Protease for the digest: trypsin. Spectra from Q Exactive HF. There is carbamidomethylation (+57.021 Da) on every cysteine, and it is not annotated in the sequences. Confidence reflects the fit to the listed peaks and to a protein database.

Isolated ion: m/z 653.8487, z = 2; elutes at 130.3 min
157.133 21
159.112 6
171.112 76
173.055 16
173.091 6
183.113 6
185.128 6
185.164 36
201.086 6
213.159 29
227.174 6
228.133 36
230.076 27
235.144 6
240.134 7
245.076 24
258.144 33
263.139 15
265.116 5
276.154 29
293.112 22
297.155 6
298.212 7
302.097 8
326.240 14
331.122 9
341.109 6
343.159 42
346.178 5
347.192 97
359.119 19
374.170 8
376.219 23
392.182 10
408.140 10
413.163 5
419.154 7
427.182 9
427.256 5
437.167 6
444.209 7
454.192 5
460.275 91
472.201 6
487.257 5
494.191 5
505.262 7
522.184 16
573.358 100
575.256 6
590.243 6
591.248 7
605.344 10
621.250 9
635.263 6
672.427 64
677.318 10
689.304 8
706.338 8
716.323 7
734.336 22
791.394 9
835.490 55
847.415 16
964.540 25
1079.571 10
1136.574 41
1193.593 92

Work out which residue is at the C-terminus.
Residue: lysine (K).

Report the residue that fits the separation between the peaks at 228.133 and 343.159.
Subtraction gives 115.026, which matches the residue mass of aspartate (D) (115.027).

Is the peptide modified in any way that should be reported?
None to report.

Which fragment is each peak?
157.133 -> LA-28 internal, 171.112 -> b2, 173.055 -> GD internal, 173.091 -> AE-28 internal, 185.128 -> LA internal, 185.164 -> VL-28 internal, 201.086 -> AE internal, 213.159 -> VL internal, 227.174 -> LL internal, 228.133 -> b3, 230.076 -> GGD internal, 235.144 -> YV-28 internal, 245.076 -> DE internal, 258.144 -> y2-18, 263.139 -> YV internal, 265.116 -> EY-28 internal, 276.154 -> y2, 293.112 -> EY internal, 298.212 -> LLA internal, 302.097 -> GDE internal, 326.240 -> VLL internal, 343.159 -> b4, 347.192 -> y3, 359.119 -> GGDE internal, 374.170 -> EYV-18 internal, 376.219 -> YVL internal, 392.182 -> EYV internal, 408.140 -> DEY internal, 427.256 -> LLAE internal, 444.209 -> a5, 454.192 -> b5-18, 460.275 -> y4, 472.201 -> b5, 505.262 -> EYVL internal, 573.358 -> y5, 635.263 -> b6, 672.427 -> y6, 706.338 -> a7, 716.323 -> b7-18, 734.336 -> b7, 835.490 -> y7, 847.415 -> b8, 964.540 -> y8, 1079.571 -> y9, 1136.574 -> y10, 1193.593 -> y11

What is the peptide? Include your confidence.
LGGDEYVLLAEK (secure)

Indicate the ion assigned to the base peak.
The peak at m/z 573.358 is assigned to y5, which represents the last 5 residues (LLAEK), charge 1+.

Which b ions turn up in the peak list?
b2, b3, b4, b5, b6, b7 and b8.